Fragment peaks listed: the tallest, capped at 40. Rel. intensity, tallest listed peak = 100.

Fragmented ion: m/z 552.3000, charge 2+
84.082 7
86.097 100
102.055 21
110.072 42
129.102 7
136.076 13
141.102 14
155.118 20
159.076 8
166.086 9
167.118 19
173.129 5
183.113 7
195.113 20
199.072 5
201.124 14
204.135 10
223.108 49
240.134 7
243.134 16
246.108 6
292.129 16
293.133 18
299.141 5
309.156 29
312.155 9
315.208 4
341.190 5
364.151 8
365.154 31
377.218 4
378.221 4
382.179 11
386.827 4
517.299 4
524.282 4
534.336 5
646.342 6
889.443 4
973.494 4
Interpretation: TGSLVEVVDGK (very high)
Modified residues: none
Formula: C47H82N12O18
Theoretical neutral mass: 1102.5870 Da
Precursor mass error: -1.4 ppm
Share of listed intensity explained: 29%
Bond coverage: 5 of 10
Organism: Nitrososphaera viennensis
Stretches of unproven order: T1-G2, L4-V5, V7-D9, G10-K11
Peak identities: imm(K-NH3) 84.082, imm(L/I) 86.097, imm(E) 102.055, y1-H2O 129.102, b2 159.076, y2 204.135, b3 246.108, y5 517.299, y6 646.342

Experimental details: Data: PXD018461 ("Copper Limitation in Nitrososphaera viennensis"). Derived from Nitrososphaera viennensis EN76. Protein digestion was performed with trypsin. Instrument of acquisition: Q Exactive Plus. Note that fragments of known charge are reported as if singly charged.